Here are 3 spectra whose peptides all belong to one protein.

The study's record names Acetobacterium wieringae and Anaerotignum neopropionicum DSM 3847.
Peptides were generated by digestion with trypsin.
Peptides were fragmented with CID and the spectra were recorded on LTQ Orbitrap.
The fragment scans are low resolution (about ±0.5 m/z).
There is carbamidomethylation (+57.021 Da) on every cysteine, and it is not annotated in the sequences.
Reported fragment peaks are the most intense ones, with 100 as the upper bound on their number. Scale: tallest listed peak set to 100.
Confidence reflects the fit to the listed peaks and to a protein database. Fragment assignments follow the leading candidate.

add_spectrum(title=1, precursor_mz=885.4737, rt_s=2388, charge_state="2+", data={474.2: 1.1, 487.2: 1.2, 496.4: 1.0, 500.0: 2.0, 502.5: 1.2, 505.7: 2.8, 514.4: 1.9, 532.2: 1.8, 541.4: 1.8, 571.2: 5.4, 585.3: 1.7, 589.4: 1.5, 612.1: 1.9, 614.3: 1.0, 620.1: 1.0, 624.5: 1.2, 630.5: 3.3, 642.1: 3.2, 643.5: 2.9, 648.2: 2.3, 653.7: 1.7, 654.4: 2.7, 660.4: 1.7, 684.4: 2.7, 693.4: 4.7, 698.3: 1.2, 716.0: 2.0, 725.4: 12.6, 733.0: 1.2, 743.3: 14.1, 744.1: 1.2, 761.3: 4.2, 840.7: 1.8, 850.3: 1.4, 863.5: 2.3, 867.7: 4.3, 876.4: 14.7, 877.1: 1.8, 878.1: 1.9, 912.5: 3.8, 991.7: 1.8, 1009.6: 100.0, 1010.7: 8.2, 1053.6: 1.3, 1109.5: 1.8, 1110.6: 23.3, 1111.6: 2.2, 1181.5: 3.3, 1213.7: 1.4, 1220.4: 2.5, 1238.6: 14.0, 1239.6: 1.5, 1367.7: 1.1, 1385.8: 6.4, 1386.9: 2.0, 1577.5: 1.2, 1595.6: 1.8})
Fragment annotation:
ion	m/z
y9++	505.7
b6-H2O	571.2
y5	643.5
y13-H2O++	684.4
y13++	693.4
b8-H2O	743.3
b8-H2O isotope	744.1
b8	761.3
parent-H2O++	876.4
y8	912.5
y9	1009.6
y9 isotope	1010.7
y10	1110.6
y10 isotope	1111.6
y11	1181.5
y12	1238.6
y12 isotope	1239.6
y13	1385.8
y13 isotope	1386.9
Top candidate: ASLIFGATPPGDFLAHR - 99%

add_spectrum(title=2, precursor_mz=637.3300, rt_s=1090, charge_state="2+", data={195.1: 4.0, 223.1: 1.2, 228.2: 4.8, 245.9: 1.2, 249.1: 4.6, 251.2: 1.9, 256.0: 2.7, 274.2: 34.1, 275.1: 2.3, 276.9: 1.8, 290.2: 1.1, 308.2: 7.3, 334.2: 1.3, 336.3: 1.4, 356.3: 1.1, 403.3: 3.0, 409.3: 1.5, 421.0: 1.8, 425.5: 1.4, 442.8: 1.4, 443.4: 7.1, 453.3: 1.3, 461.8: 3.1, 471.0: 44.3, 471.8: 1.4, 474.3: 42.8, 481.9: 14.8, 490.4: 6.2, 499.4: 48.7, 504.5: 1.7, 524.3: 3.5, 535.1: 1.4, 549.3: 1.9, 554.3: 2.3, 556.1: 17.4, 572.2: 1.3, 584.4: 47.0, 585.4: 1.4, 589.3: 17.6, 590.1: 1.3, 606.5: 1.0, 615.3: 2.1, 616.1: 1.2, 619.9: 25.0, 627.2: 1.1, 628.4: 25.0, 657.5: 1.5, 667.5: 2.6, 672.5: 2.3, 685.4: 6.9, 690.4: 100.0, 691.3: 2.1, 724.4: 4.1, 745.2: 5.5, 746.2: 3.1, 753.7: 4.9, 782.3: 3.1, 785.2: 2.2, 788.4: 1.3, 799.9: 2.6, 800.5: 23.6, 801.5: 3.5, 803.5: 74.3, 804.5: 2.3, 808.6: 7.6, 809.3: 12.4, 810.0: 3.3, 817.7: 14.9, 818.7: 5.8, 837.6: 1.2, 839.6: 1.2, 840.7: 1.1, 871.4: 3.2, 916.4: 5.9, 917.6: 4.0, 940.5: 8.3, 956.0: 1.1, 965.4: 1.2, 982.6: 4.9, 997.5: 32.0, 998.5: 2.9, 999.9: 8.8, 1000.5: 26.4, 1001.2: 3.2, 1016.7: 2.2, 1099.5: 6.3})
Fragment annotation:
ion	m/z
a2	249.1
y2	274.2
y3	403.3
a4	443.4
y8++	471.0
y4	474.3
y9++	499.4
y10++	556.1
b5	584.4
b5 isotope	585.4
y5	589.3
parent-H2O++	628.4
b6-H2O	667.5
b6	685.4
y6	690.4
y6 isotope	691.3
b7	800.5
b7 isotope	801.5
y7	803.5
y7 isotope	804.5
b8	871.4
y8	940.5
b9-H2O	982.6
y9	997.5
y9 isotope	998.5
b9	1000.5
b10	1099.5
Top candidate: YLGHITDAEVR - 99%

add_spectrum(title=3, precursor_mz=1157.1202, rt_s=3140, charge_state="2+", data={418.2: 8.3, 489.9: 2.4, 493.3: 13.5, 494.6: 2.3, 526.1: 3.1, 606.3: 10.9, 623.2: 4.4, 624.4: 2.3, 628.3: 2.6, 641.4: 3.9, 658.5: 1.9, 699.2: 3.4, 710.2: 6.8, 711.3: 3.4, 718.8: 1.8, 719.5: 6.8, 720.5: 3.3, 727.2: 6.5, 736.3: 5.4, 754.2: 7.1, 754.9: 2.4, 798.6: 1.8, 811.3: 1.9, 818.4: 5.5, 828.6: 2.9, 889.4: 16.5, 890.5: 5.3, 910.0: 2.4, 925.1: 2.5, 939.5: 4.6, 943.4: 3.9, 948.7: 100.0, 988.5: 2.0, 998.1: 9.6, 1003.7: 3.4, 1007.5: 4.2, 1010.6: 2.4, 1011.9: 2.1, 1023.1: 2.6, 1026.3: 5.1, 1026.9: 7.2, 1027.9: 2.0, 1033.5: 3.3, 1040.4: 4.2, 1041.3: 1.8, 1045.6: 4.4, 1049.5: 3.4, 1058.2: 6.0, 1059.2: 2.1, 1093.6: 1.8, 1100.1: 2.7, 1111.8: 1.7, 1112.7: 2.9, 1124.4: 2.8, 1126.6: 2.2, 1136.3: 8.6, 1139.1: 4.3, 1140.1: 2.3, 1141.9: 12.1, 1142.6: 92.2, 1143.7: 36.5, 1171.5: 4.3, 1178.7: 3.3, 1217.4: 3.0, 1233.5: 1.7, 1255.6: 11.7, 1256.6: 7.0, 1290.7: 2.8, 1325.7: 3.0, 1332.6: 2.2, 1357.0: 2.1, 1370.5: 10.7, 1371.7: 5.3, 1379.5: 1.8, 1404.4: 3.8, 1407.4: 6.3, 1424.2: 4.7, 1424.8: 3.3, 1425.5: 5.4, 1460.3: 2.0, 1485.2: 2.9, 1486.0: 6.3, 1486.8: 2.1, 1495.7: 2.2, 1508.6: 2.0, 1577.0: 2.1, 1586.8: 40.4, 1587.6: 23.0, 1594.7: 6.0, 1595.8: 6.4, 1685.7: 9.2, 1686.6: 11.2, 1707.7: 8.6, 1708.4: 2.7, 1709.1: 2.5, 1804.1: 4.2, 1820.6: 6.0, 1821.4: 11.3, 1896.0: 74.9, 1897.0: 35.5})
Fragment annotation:
ion	m/z
b4	418.2
y4	493.3
y5	606.3
b6	628.3
b7-NH3	710.2
b7-NH3 isotope	711.3
y6	719.5
y6 isotope	720.5
b8-NH3	811.3
y7	818.4
b8	828.6
y8	889.4
y8 isotope	890.5
b9	943.4
y18++	948.7
y9	988.5
y19++	998.1
b10-H2O	1040.4
y10	1045.6
y21++	1100.1
y11	1142.6
y11 isotope	1143.7
b11	1171.5
y12	1255.6
y12 isotope	1256.6
b13	1325.7
y13	1370.5
y13 isotope	1371.7
b14	1424.8
b15	1495.7
y15	1586.8
y15 isotope	1587.6
y16	1685.7
y16 isotope	1686.6
b17	1707.7
b18-NH3	1804.1
y18	1896.0
y18 isotope	1897.0
Top candidate: NFGVPLVTDDIPGVAVIIGECK - 90%

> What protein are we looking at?
CO-methylating acetyl-CoA synthase (cdhC, A0A5D0WUM4, Acetobacterium wieringae).

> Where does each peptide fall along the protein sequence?
YLGHITDAEVR (124-134), NFGVPLVTDDIPGVAVIIGECK (135-156), ASLIFGATPPGDFLAHR (218-234).

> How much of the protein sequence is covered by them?
7% coverage, from 50 of 724 residues.